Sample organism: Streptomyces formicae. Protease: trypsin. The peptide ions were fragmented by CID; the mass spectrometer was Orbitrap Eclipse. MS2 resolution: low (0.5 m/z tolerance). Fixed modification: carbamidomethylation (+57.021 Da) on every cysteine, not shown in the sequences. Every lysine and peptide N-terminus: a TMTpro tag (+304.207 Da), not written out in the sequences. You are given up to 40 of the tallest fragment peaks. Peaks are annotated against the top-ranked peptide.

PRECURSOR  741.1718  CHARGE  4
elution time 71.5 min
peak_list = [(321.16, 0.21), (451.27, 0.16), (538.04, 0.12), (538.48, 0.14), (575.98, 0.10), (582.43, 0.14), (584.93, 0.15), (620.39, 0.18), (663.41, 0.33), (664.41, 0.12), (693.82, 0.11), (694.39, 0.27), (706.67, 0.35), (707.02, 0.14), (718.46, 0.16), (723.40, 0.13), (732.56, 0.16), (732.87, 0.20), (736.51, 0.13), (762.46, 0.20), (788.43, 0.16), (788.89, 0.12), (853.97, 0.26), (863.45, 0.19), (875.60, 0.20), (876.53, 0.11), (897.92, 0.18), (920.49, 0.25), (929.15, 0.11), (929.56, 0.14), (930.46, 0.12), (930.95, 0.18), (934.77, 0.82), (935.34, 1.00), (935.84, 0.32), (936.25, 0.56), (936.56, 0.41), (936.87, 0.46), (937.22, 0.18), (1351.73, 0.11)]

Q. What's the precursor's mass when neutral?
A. First m/z − 1.00728, then × 4: 2960.658 Da.

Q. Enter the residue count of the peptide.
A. A total of 20 residues.

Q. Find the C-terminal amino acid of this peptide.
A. Lysine [K].

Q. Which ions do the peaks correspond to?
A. y1 at 451.27, y2 at 538.48, y4 at 736.51, y5++ at 584.93, y6++ at 620.39, y11++ at 863.45, y12++ at 920.49, b4 at 663.41, b5 at 762.46, b6 at 875.60, b11 at 1351.73, b13++ at 788.43, b15++ at 897.92, y4-H2O at 718.46, b4 13C at 664.41, b6 13C at 876.53

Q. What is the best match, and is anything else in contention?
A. VSGDVLTFNGGHSFAKPTSK
How sure: 99%

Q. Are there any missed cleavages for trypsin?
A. No missed cleavages.

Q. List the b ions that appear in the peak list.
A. b4, b5, b6, b11, b13 and b15.

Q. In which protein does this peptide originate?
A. GH64 domain-containing protein (KY5_7068c, A0A291QKP8), residues 288 to 307.

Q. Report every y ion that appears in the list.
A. y1, y2, y4, y5, y6, y11 and y12.